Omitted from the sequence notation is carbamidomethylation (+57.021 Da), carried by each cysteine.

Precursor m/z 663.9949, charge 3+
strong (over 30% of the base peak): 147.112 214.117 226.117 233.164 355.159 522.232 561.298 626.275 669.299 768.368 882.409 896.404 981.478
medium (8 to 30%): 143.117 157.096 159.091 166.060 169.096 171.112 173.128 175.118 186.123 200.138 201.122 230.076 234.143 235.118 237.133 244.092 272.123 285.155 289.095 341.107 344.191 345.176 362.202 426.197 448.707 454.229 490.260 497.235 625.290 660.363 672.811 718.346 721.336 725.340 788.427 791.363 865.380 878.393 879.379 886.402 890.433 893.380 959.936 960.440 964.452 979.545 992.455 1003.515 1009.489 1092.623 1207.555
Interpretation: VGDPQEVNGIVNVFCQSK (confidence 99%)
Theoretical neutral mass: 1988.9626 Da; Precursor mass error: +0.1 ppm; Backbone bonds with an ion: 14 of 17; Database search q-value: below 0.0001; Organism: Sparus aurata; Order taken from the database: V1-G2, P4-Q5, N8-G9
Matched peaks: 669.299 y5 | 882.409 y7 | 522.232 y4 | 896.404 b9 | 981.478 y8 | 214.117 internal VN | 226.117 internal PQ | 147.112 y1 | 626.275 b6 | 768.368 y6 | 355.159 internal PQE | 725.340 b7 | 1009.489 b10 | 454.229 internal PQEV | 186.123 internal VN-28 | 143.117 internal GI-28 | 234.143 y2 | 497.235 b5 | 964.452 y8-17 | 345.176 y3-17 | 272.123 b3 | 362.202 y3 | 865.380 y7-17 | 992.455 b10-17 | 879.379 b9-17 | 878.393 b9-18 | 289.095 internal CQ | 171.112 internal GI | 625.290 internal PQEVNG | 157.096 b2 | 285.155 internal NGI | 344.191 y3-18

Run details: Sample species: Sparus aurata. Sample conditions: material: skin mucus; treatment: hypoxia. For digestion, trypsin was used. Instrument: Q Exactive.